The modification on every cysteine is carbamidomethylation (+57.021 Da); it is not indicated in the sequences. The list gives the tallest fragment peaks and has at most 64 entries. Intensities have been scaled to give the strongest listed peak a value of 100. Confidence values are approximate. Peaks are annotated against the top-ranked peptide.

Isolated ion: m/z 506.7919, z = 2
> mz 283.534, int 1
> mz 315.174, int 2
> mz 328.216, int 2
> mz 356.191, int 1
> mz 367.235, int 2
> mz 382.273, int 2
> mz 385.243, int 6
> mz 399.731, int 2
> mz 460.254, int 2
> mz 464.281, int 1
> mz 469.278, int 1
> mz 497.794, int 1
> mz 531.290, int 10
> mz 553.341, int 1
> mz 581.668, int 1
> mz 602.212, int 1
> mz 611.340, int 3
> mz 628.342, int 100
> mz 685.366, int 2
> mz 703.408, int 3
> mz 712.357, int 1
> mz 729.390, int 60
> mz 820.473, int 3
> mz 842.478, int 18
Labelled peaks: 531.29 -> y4 | 628.34 -> y5 +P | 729.39 -> y6 +T | 385.24 -> b4 | 611.34 -> b6 +PE | 712.36 -> y6-NH3 | 356.19 -> y6-H2O++ | 367.24 -> b4-H2O
Candidates:
1. LIGTPENIR [55%]
2. LGITPENIR [45%]

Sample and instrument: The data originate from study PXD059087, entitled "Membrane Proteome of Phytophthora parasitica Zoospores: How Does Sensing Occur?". Taxon: Phytophthora nicotianae. Sample conditions: material: zoospore cell body membrane fraction; time: zoospore stage; medium: V8 liquid medium, then 2% water agar for 7 days, zoospores released in water; extract: membrane-enriched (Mem-PER), SDS-PAGE gel band in-gel tryptic digest. The protease here was trypsin. Measured on timsTOF Pro.